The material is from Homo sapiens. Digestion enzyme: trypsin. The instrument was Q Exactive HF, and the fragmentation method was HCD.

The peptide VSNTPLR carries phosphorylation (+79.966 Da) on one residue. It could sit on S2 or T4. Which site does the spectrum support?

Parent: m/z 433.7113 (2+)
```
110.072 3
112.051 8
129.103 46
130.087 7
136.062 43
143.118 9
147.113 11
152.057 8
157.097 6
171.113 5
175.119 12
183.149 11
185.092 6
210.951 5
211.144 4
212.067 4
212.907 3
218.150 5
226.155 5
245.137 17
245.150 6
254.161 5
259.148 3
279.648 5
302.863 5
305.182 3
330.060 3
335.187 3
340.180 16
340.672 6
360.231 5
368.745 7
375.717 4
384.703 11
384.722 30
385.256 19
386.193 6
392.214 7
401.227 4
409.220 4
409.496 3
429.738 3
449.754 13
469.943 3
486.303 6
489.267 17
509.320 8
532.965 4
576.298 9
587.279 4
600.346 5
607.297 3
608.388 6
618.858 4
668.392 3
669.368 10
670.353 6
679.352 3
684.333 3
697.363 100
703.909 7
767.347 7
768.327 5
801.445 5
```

The site is S2, and the peptide is written VS(ph)NTPLR. Compatible with y4 at 486.303 and y5 at 600.346: S2. Not compatible: T4.

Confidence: high
Identified fragments: 175.12 y1, 385.26 y3, 486.30 y4, 600.35 y5, 767.35 y6, 669.37 y6-98, 335.19 y6-98^2, 384.72 precursor-98^2